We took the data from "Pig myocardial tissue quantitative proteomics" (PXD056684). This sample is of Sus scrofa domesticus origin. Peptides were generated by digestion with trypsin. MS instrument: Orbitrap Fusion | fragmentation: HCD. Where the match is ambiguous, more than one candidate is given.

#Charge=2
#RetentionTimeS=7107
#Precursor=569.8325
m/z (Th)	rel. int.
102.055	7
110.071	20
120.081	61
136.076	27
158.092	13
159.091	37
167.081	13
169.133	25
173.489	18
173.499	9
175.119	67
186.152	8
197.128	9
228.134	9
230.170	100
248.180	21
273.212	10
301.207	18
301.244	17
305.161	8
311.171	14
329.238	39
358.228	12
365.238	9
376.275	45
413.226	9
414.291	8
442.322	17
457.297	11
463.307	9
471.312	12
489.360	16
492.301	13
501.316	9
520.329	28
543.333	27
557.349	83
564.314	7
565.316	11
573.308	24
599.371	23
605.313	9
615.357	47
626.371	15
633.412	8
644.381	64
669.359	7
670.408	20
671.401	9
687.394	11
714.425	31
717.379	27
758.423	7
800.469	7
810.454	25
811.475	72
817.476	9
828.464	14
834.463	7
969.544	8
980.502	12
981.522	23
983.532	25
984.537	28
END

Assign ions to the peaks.
120.081 -> Imm-F | 158.092 -> y1-17 | 175.119 -> y1 | 230.170 -> cleaved tag | 273.212 -> a1 | 301.207 -> b1 | 305.161 -> y2-17 | 358.228 -> b2 | 471.312 -> b3 | 599.371 -> b4 | 670.408 -> b5 | 817.476 -> b6

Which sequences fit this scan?
[+229.1629]-AGLQAFFR [0.99]
Likely co-fragmented peptide: [+229.1629]-VLDSPSAPVNLNVR, charge 3, m/z 570.66; its peaks: 442.322 -> b2 | 501.316 -> y4 | 557.349 -> b3 | 615.357 -> y5 | 644.381 -> b4 | 714.425 -> y6 | 811.475 -> y7 | 828.464 -> b6 | 969.544 -> y9